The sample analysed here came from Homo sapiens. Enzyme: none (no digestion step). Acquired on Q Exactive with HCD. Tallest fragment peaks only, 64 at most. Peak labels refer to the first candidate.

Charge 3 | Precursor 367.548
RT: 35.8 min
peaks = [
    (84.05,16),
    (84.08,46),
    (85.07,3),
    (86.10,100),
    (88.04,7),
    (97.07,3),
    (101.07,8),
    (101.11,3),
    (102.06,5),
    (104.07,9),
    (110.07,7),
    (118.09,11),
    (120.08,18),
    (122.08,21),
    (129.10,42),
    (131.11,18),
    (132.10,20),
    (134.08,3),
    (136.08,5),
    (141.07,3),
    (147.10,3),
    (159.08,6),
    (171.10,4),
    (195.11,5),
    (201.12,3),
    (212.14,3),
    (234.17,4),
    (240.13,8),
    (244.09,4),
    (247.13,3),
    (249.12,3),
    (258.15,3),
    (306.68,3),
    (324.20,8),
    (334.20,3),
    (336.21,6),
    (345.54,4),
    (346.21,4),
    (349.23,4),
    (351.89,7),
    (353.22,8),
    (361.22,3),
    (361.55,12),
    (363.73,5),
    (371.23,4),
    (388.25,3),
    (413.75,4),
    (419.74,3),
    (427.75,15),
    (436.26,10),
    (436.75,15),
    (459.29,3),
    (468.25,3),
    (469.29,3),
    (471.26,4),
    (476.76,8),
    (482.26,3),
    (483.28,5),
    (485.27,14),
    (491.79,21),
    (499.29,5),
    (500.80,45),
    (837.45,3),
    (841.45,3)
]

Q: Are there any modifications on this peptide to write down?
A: Negative.

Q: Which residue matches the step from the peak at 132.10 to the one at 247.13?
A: Delta = 115.03; match: aspartate (D) (residue mass 115.03).

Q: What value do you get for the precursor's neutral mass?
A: 1099.622 Da, from (m/z − 1.00728) × 3.

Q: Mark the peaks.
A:
84.05 Imm-E-H2O
84.08 Imm-K-NH3
86.10 Imm-L/I
88.04 Imm-D
101.07 Imm-Q
101.11 a1
102.06 Imm-E
132.10 y1
240.13 b2-H2O
247.13 y2
258.15 b2
353.22 b3-H2O
361.55 precursor-H2O+++
363.73 b6++
371.23 b3
471.26 int. KVQD
476.76 b8-NH3++
482.26 b4-NH3
485.27 b8++
499.29 b4

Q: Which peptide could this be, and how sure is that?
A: KELQKVQDI
ID confidence: 99%

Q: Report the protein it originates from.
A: Probable ribosome biogenesis protein RLP24 (RSL24D1, Q9UHA3), residues 116 to 124.

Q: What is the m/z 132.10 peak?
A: The annotation at m/z 132.10 is y1, which stands for the last residue (I), charge 1+.

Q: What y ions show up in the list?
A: y1 and y2.

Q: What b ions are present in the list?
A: b2, b3, b4, b6 and b8.